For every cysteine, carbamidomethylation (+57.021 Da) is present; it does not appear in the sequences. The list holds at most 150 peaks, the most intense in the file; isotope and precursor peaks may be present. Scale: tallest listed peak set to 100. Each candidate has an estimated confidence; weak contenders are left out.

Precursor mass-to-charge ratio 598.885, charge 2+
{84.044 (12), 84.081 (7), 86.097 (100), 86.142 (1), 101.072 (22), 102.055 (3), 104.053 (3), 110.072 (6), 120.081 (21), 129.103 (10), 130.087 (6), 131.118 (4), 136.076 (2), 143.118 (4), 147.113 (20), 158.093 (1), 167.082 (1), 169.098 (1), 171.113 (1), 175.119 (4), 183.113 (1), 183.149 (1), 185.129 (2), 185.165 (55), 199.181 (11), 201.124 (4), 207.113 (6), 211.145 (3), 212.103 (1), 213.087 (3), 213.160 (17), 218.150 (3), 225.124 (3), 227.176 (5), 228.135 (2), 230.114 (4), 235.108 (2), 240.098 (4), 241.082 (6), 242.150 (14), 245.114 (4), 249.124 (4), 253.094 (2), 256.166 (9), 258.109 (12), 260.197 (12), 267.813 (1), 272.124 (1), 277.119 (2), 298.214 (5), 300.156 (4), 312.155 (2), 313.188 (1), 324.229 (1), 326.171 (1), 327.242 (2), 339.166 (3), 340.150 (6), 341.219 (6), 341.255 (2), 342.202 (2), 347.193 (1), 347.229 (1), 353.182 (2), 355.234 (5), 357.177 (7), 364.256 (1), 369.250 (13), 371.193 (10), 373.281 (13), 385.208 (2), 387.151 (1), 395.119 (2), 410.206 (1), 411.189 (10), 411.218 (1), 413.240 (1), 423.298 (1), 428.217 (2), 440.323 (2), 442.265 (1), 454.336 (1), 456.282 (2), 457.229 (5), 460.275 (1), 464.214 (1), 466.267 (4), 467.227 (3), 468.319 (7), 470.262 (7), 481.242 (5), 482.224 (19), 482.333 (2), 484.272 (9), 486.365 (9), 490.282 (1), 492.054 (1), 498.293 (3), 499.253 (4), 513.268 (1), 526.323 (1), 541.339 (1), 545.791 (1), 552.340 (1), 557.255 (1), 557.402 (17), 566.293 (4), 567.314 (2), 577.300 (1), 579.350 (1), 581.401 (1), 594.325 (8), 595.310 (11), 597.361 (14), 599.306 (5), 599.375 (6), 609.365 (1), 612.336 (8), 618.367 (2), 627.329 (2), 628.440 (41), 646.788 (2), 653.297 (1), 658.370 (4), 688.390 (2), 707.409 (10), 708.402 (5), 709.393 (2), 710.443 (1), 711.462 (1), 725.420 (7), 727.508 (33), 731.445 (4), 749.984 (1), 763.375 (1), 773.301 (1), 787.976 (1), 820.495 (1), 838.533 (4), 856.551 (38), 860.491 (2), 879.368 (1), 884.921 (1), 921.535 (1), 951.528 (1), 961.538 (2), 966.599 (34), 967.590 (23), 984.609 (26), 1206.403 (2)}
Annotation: y1 +K 147.113 | y2 +I 260.197 | y3 +L 373.281 | y4 +L 486.365 | y5 +A 557.402 | y6 +A 628.440 | y7 +V 727.508 | y7^2+ 364.256 | y8 +E 856.551 | y9 +Q 984.609 | b2 +VL 213.160 | b3 +Q 341.219 | b4 +E 470.262 | y1-18 129.103 | y1-17 130.087 | y8-18 838.533 | y9-18 966.599 | y9-17 967.590 | a2 185.165 | a4 442.265 | int VA-28 143.118 | int VA 171.113 | int AL 185.129 | int LL-28 199.181 | int LL 227.176 | int QE-28 230.114 | int QE-18 240.098 | int LQ 242.150 | int AAL 256.166 | int QE 258.109 | int ALL 298.214 | int EVA 300.156 | int QEV-18 339.166 | int LQE-18 353.182 | int VAAL 355.234 | int QEV 357.177 | int AALL 369.250 | int LQE 371.193 | int QEVA 428.217 | imm. E-18 84.044 | imm. K-17 84.081 | imm. L/I 86.097 | imm. Q 101.072 | imm. E 102.055
Best match: VLQEVAALLIK
Reliability: 99%
Mods: none | Calculated mass: 1195.7540 Da | Explained intensity: 66% | Cleavages seen: 9 of 10 | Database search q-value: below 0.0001 | Source protein: YicC family protein (FUT82_03160, A0A0B7GYT1) | Residues: 202-212 | Order taken from the database: V1-L2

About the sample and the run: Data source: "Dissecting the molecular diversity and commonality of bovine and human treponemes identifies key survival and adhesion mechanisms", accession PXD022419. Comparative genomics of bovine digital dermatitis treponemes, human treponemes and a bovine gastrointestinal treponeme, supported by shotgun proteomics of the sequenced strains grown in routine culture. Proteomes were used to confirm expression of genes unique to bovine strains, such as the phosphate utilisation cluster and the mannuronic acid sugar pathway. Experimental condition: organism: Treponema phagedenis; material: cell pellet. The enzyme used for digestion was trypsin. Acquisition instrument: Q Exactive.